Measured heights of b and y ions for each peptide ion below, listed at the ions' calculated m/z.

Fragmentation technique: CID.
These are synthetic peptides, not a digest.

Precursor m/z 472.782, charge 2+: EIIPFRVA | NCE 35
189.1234 5 y2+
243.1339 14 b2+
295.1765 71 y5++
345.2245 4 y3+
351.7185 7 y6++
356.2180 24 b3+
378.7238 3 b6++
408.2605 3 y7++
428.2580 34 b7++
492.2929 2 y4+
589.3456 100 y5+
702.4297 10 y6+
756.4403 2 b6+
855.5087 1 b7+

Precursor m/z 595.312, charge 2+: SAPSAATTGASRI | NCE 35
414.1983 3 b5+
467.7513 1 y10++
485.2354 2 b6+
503.2936 2 y5+
516.2776 100 y11++
529.7649 9 b12++
604.3413 3 y6+
705.3890 6 y7+
776.4261 10 y8+
847.4632 3 y9+
934.4952 1 y10+
1031.5480 3 y11+

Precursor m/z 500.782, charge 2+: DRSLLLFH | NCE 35
156.0768 37 y1+
272.1353 2 b2+
303.1452 24 y2+
416.2292 8 y3+
423.2476 1 b7++
443.2689 77 y7++
472.2514 4 b4+
529.3133 2 y4+
585.3355 16 b5+
698.4196 46 b6+
729.4294 3 y6+
845.4880 100 b7+

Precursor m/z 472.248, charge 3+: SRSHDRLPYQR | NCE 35
175.1190 9 y1+
233.6241 1 y3++
234.6193 1 b4++
244.1404 5 b2+
282.1505 7 y4++
292.1328 3 b5++
303.1775 3 y2+
331.1725 2 b3+
338.6925 2 y5++
370.1833 22 b6++
416.7430 100 y6++
426.7254 8 b7++
466.2408 40 y3+
542.7859 11 y8++
556.7834 14 b9++
563.2936 31 y4+
583.2583 44 b5+
586.3020 34 y9++
620.8127 31 b10++
676.3777 13 y5+

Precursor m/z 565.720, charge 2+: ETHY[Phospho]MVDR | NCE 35
175.1190 16 y1+
260.6310 2 y4++
290.1459 11 y2+
306.0967 2 b4++
368.1565 3 b3+
371.6169 1 b5++
389.2143 10 y3+
421.1512 1 b6++
450.6753 100 y6++
478.6646 2 b7++
501.1992 41 y7++
520.2548 19 y4+
611.1861 3 b4+
742.2266 2 b5+
763.2844 41 y5+
841.2950 6 b6+
900.3434 4 y6+
956.3220 16 b7+

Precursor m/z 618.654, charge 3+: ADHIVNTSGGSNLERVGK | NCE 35
204.1343 2 y2+
230.1555 2 y4++
303.2027 2 y3+
324.1302 22 b3+
351.2189 2 y6++
376.1903 2 b7++
408.2403 3 y7++
419.7063 8 b8++
437.2143 12 b4+
448.2170 2 b9++
451.7563 2 y8++
459.3038 8 y4+
476.7278 2 b10++
480.2671 3 y9++
508.7778 6 y10++
520.2438 1 b11++
536.2827 8 b5+
552.2938 5 y11++
577.2653 2 b12++
588.3464 13 y5+
602.8177 9 y12++
633.8073 2 b13++
650.3256 5 b6+
659.8391 27 y13++
701.4304 8 y6+
709.3734 100 y14++
751.3734 2 b7+
765.9153 57 y15++
776.3792 6 b15++
815.4734 5 y7+
825.9133 8 b16++
834.4448 6 y16++
838.4053 1 b8+
854.4241 10 b17++
902.5054 1 y8+
952.4483 2 b10+
959.5269 1 y9+
1016.5483 5 y10+

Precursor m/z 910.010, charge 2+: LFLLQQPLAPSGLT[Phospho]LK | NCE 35
261.1598 2 b2+
374.2438 12 b3+
433.7228 2 y8++
441.2109 3 y3+
487.3279 7 b4+
490.2648 1 y9++
538.7912 3 y10++
554.2949 2 y4+
602.8205 2 y11++
611.3164 7 y5+
615.3865 14 b5+
666.8498 8 y12++
698.3484 9 y6+
723.3918 8 y13++
743.4450 42 b6+
779.9338 14 y14++
795.4012 85 y7+
840.4978 8 b7+
853.4681 12 y15++
866.4383 30 y8+
953.5818 9 b8+
979.5224 10 y9+
1024.6190 45 b9+
1076.5752 100 y10+
1121.6718 2 b10+
1204.6337 4 y11+
1208.7037 2 b11+
1265.7252 2 b12+
1332.6923 2 y12+
1378.8093 4 b13+
1445.7764 2 y13+
1558.8605 2 y14+
1559.8234 3 b14+
1672.9073 3 b15+

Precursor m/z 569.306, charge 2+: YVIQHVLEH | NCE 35
249.1396 8 y4++
263.1390 45 b2+
285.1194 13 y2+
317.6690 5 y5++
376.2231 13 b3+
381.6983 3 y6++
398.2034 24 y3+
427.2502 2 b7++
438.2403 100 y7++
487.7745 19 y8++
491.7715 6 b8++
497.2718 24 y4+
504.2816 6 b4+
634.3307 69 y5+
641.3406 13 b5+
740.4090 23 b6+
762.3893 32 y6+
853.4930 23 b7+
875.4734 68 y7+
974.5418 2 y8+
982.5356 65 b8+

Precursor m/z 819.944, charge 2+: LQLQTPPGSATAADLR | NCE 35
242.1499 3 b2+
288.2030 3 y2+
355.2340 4 b3+
403.2299 2 y3+
474.2671 3 y4+
483.2926 3 b4+
528.2776 7 y11++
545.3042 2 y5+
578.8015 2 y12++
584.3402 21 b5+
646.3519 3 y6+
681.3930 1 b6+
699.3728 12 y14++
717.3890 4 y7+
763.4021 2 y15++
778.4457 1 b7+
804.4210 3 y8+
861.4424 2 y9+
922.4993 1 b9+
958.4952 6 y10+
993.5364 2 b10+
1055.5480 100 y11+
1094.5841 1 b11+
1156.5957 22 y12+
1165.6212 2 b12+
1236.6583 2 b13+
1284.6543 6 y13+
1351.6852 2 b14+
1397.7383 5 y14+
1464.7693 1 b15+

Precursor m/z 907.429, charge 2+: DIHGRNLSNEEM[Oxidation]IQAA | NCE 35
289.1506 1 y3+
366.1772 3 b3+
402.2347 1 y4+
549.2701 2 y5+
568.7758 1 b10++
579.2997 2 b5+
633.2971 4 b11++
678.3127 2 y6+
693.3427 3 b6+
706.8148 34 b12++
763.3568 19 b13++
793.3730 16 y14++
806.4268 15 b7+
807.3553 5 y7+
827.3861 100 b14++
849.9150 13 y15++
862.9047 81 b15++
893.4588 4 b8+
1007.5017 6 b9+
1008.4302 7 y9+
1121.5143 1 y10+
1136.5443 10 b10+
1265.5869 9 b11+
1391.6583 1 y12+
1412.6223 6 b12+
1448.6798 7 y13+
1525.7064 13 b13+

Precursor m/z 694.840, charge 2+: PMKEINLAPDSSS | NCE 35
229.1005 10 b2+
280.1139 1 y3+
357.1955 4 b3+
395.1409 1 y4+
413.7282 3 b7++
449.2468 1 b8++
486.2381 4 b4+
492.1936 78 y5+
497.7731 2 b9++
555.2866 15 b10++
563.2308 46 y6+
580.7933 2 y11++
598.8026 5 b11++
599.3221 14 b5+
642.3187 18 b12++
676.3148 31 y7+
713.3651 7 b6+
790.3577 7 y8+
826.4492 54 b7+
897.4863 100 b8+
903.4418 1 y9+
994.5390 1 b9+
1032.4844 2 y10+
1109.5659 6 b10+
1160.5793 5 y11+
1196.5980 2 b11+

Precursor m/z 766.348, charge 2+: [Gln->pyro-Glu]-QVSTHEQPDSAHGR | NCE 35
232.1404 2 y2+
369.1993 6 y3+
440.2365 3 y4+
527.2685 47 y5+
536.2463 18 b5+
567.2578 17 y10++
617.7816 4 y11++
642.2954 4 y6+
661.2976 9 y12++
665.2889 43 b6+
679.2920 2 b13++
739.3482 100 y7+
793.3475 58 b7+
867.4067 34 y8+
996.4493 31 y9+
1005.4272 24 b9+
1092.4592 1 b10+
1133.5083 4 y10+
1163.4963 2 b11+
1300.5553 7 b12+
1357.5768 3 b13+

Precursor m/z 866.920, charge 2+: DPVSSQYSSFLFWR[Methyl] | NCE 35
312.1554 19 b3+
375.2139 22 y2+
399.1874 25 b4+
478.7531 4 y7++
486.2195 4 b5+
522.2823 36 y3+
560.2847 7 y8++
614.2780 33 b6+
624.3140 8 y9++
635.3664 20 y4+
667.8300 3 y10++
711.3461 40 y11++
760.8802 23 y12++
777.3414 50 b7+
782.4348 31 y5+
809.4066 25 y13++
951.4054 7 b9+
956.4988 70 y7+
1098.4739 10 b10+
1119.5621 100 y8+
1211.5579 23 b11+
1247.6207 42 y9+
1334.6528 40 y10+
1358.6263 20 b12+
1421.6848 62 y11+
1520.7533 5 y12+
1544.7056 11 b13+

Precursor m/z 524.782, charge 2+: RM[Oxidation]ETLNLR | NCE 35
175.1190 33 y1+
288.2030 17 y2+
304.1438 8 b2+
402.2459 4 y3+
433.1864 50 b3+
437.7262 21 b7++
446.7315 4 y7++
534.2341 8 b4+
616.3777 100 y5+
647.3181 25 b5+
745.4203 21 y6+
761.3610 58 b6+
874.4451 54 b7+
892.4557 42 y7+